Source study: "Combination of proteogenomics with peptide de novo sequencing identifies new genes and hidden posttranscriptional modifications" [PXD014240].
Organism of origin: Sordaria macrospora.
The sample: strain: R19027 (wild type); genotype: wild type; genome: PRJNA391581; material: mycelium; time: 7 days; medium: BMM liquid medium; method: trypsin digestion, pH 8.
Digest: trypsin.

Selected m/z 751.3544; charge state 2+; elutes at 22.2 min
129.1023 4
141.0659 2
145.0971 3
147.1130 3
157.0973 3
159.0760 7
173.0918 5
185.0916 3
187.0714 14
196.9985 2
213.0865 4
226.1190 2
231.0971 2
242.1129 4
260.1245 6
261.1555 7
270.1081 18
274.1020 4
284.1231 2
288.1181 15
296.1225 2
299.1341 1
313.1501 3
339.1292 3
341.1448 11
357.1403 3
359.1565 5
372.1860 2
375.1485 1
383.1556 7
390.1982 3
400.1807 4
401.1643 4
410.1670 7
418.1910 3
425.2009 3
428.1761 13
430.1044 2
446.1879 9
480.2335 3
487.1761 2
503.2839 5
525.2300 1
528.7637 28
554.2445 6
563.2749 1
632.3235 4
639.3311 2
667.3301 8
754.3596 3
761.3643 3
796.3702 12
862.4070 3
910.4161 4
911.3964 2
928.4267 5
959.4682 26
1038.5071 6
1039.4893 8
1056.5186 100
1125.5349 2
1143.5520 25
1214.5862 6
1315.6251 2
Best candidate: GETASPPTEEIENK
Confidence in the match: 99%
Alternative assignments: none in contention
Mods: none
Calculated monoisotopic mass: 1500.6944 Da
Precursor error: -0.1 ppm
Share of listed intensity explained: 82%
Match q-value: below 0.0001
Protein match: Uncharacterized protein (SMACR_07182, A0A8S8ZNW8)
Residues the ladder does not order: G1-E2
Ion assignments:
y1: 147.1130
y2: 261.1555
y3: 390.1982
y4: 503.2839
y5: 632.3235
y6: 761.3643
y7: 862.4070
y8: 959.4682
y8++: 480.2335
y9: 1056.5186
y9++: 528.7637
y10: 1143.5520
y11: 1214.5862
y12: 1315.6251
b2: 187.0714
b3: 288.1181
b4: 359.1565
b5: 446.1879
y1-H2O: 129.1023
y3-H2O: 372.1860
y9-H2O: 1038.5071
y9-NH3: 1039.4893
y10-H2O: 1125.5349
y10-H2O++: 563.2749
b3-H2O: 270.1081
b4-H2O: 341.1448
b5-H2O: 428.1761
b6-H2O: 525.2300
a2: 159.0760
a3: 260.1245
a5: 418.1910
int. TA-CO: 145.0971
int. SP-CO: 157.0973
int. TA: 173.0918
int. SP: 185.0916
int. ET-H2O: 213.0865
int. ET: 231.0971
int. PPTE: 425.2009
int. PPTEE: 554.2445
int. PPTEEI: 667.3301